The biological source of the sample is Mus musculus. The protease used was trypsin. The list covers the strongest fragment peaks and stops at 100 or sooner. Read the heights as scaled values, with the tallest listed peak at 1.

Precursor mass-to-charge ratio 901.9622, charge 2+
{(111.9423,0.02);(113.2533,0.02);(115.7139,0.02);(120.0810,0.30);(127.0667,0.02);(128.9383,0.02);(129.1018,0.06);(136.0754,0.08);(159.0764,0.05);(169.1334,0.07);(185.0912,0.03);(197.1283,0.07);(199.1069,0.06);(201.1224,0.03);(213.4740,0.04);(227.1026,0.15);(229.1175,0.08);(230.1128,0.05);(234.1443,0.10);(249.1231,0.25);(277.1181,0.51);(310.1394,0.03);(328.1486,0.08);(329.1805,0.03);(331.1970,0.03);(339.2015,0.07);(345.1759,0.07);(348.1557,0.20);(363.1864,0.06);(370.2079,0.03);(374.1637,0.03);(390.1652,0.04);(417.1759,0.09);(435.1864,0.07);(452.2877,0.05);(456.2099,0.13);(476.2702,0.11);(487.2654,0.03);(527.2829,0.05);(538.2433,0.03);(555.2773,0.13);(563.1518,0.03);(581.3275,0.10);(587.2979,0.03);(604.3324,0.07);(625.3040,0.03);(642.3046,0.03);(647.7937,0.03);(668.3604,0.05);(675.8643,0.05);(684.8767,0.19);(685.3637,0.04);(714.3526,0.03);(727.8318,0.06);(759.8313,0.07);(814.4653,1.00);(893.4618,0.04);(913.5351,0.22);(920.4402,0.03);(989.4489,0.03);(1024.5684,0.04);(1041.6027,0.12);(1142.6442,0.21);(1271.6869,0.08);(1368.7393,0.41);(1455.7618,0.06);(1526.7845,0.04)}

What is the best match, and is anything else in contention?
FEASPETQVPLQLESK
Certainty: firm
Not ruled out: none found

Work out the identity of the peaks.
y(7) 814.4653 | b(2) 277.1181 | y(12) 1368.7393 | imm. F 120.0810 | a(2) 249.1231 | y(8) 913.5351 | y(10) 1142.6442 | b(3) 348.1557 | y(12)++ 684.8767 | internal PE 227.1026 | internal PETQV 555.2773 | internal PETQ 456.2099 | y(9) 1041.6027 | y(4) 476.2702 | internal PLQLE 581.3275 | y(2) 234.1443 | b(4)-H2O 417.1759 | y(11) 1271.6869 | internal PET 328.1486 | internal PLQ 339.2015 | b(4) 435.1864 | internal VP 197.1283 | y(5) 604.3324 | y(3)-H2O 345.1759 | internal VP-CO 169.1334 | internal PE-CO 199.1069 | y(3) 363.1864 | y(13) 1455.7618 | y(1)-H2O 129.1018 | y(12)-H2O++ 675.8643 | internal TQ 230.1128 | internal PLQL 452.2877 | internal PLQLES 668.3604 | internal AS 159.0764 | y(9)-NH3 1024.5684 | y(14) 1526.7845 | precursor-NH3++ 893.4618 | internal PET-H2O 310.1394 | internal SP 185.0912 | b(9) 989.4489 | y(5)-NH3 587.2979 | internal TQV 329.1805

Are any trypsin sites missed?
No, none.

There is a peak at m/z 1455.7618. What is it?
m/z 1455.7618, ion y(13), the last 13 residues (SPETQVPLQLESK), charge 1+.